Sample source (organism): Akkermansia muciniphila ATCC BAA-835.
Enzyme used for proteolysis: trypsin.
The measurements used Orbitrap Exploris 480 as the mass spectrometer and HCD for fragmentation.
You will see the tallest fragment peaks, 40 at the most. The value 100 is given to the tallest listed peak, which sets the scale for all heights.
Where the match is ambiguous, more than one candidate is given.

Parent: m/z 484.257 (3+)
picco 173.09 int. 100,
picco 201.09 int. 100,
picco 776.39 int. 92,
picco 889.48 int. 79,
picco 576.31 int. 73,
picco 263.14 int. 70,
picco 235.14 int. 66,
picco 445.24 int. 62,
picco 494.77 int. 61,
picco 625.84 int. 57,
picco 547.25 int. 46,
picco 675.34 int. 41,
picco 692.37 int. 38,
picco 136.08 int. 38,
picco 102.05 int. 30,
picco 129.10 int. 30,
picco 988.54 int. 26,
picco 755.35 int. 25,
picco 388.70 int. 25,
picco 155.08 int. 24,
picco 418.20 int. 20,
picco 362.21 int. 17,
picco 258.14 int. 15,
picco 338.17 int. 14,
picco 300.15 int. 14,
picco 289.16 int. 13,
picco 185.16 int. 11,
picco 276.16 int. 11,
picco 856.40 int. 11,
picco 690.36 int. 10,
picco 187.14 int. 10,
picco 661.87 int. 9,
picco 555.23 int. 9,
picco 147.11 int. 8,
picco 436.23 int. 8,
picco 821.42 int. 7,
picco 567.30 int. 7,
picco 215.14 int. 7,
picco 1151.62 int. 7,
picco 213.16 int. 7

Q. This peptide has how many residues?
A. Peptide length = 13 residues.

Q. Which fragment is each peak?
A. 289.16 y3, 418.20 y4, 547.25 y5, 675.34 y6, 338.17 y6^2, 776.39 y7, 388.70 y7^2, 889.48 y8, 445.24 y8^2, 988.54 y9, 494.77 y9^2, 576.31 y10^2, 625.84 y11^2, 690.36 y12^2, 201.09 b2, 300.15 b3, 436.23 y8-H2O^2, 567.30 y10-H2O^2, 173.09 a2, 185.16 internal VL-CO, 187.14 internal LT-CO, 213.16 internal VL, 215.14 internal LT, 235.14 internal VY-CO, 258.14 internal KE, 263.14 internal VY, 362.21 internal VYV, 102.05 imm(E), 136.08 imm(Y)

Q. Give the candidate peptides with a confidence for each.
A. AEVYVLTKEEGGR
ID confidence: almost certain
Not ruled out: -